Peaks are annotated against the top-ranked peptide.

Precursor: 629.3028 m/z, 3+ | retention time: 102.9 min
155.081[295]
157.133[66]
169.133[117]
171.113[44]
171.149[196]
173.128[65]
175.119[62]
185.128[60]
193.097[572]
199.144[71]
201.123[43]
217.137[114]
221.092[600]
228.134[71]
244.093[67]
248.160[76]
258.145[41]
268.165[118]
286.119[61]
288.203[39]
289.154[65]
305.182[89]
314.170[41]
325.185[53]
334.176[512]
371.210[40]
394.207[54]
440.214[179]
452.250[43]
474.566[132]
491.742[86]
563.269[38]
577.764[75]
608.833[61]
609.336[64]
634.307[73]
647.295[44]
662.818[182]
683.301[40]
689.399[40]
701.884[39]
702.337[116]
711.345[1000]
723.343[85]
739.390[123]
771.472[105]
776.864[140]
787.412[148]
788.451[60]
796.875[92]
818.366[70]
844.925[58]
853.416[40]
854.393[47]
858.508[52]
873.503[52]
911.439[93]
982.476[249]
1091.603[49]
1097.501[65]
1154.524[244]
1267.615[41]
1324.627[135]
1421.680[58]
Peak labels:
- 248.160: y_2
- 305.182: y_3
- 452.250: y_4
- 739.390: y_6
- 911.439: y_8
- 982.476: y_9
- 491.742: y_9^2+
- 1097.501: y_10
- 1154.524: y_11
- 577.764: y_11^2+
- 1267.615: y_12
- 634.307: y_12^2+
- 1324.627: y_13
- 662.818: y_13^2+
- 1421.680: y_14
- 711.345: y_14^2+
- 776.864: y_15^2+
- 221.092: b_2
- 334.176: b_3
- 702.337: y_14-18^2+
- 193.097: a_2
- 155.081: int. PG
- 171.113: int. GL
- 228.134: int. GLG
- 244.093: int. GDA
- 268.165: int. PGL
- 286.119: int. MPG
- 325.185: int. PGLG
- 440.214: int. PGLGD
Top candidate: GYIMPGLGDAGDRMFGTK 99%
Mods: none
Error: +0.2 ppm
Backbone bonds with an ion: 13 of 17
From protein: Uracil phosphoribosyltransferase (upp, Q5LPC2)
Position in protein: 193-210
Taxon: Ruegeria pomeroyi
Order not shown by the fragments: G1-Y2, G11-D12, R13-M14, T17-K18

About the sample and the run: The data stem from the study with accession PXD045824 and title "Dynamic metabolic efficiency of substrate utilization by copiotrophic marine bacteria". Species listed for the study: Alteromonas macleodii and Ruegeria pomeroyi DSS-3. Sample conditions: strain: DSS-3; material: cells; medium: acetate. For digestion, trypsin was used. Acquired on Orbitrap Fusion.